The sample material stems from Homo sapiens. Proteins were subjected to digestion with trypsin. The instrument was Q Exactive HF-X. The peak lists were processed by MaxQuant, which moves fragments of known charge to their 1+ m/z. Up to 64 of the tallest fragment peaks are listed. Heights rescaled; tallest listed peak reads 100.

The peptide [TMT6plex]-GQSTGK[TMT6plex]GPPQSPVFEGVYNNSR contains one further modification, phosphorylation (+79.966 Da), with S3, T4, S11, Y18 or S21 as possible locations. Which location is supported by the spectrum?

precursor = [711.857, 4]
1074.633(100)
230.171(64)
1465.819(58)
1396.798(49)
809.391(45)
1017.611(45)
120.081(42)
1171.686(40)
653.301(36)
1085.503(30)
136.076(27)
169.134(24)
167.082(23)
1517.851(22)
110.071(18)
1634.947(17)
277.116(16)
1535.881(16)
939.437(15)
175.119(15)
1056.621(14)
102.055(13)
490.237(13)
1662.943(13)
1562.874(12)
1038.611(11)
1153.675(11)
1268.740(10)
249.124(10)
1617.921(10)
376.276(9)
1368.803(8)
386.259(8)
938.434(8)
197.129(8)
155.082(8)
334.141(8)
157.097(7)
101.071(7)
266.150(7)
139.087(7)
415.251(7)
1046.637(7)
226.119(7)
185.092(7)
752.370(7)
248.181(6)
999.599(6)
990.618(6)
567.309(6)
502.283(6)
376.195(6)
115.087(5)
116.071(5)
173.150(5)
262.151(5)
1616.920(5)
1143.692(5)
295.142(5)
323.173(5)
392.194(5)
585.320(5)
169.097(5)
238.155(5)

The location is S11: [TMT6plex]-GQSTGK[TMT6plex]GPPQS[Phospho]PVFEGVYNNSR. The fragment evidence, b6+ at 1017.611, b7+ at 1074.633 and b10+ at 1396.798, agrees with S11 but not with T4. Localization to S11 is in line with y5+ at 653.301, y7+ at 809.391 and y9+ at 1085.503; localization to Y18 is not. A modification at S11 accounts for b6+ at 1017.611, b7+ at 1074.633 and b10+ at 1396.798, whereas one at S3 does not.

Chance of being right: 0.99
Fragment ions: imm Q 101.07, imm E 102.06, imm F 120.08, imm Y 136.08, internal GP 155.08, internal GV 157.10, internal PV-CO 169.13, y1+ 175.12, internal PV 197.13, internal PQ 226.12, intact tag 230.17, y2+ 262.15, internal PPQ 323.17, internal FEG 334.14, y3+ 376.20, b2+ 415.25, y4+ 490.24, b3+ 502.28, b4-H2O+ 585.32, y5+ 653.30, y6+ 752.37, y7+ 809.39, y8+ 938.43, b6-H2O+ 999.60, b6+ 1017.61, a7+ 1046.64, b7-H2O+ 1056.62, b7+ 1074.63, y9+ 1085.50, a8+ 1143.69, b8-H2O+ 1153.68, b8+ 1171.69, b9+ 1268.74, a10+ 1368.80, b10+ 1396.80, b11-H3PO4+ 1465.82, b12-H3PO4+ 1562.87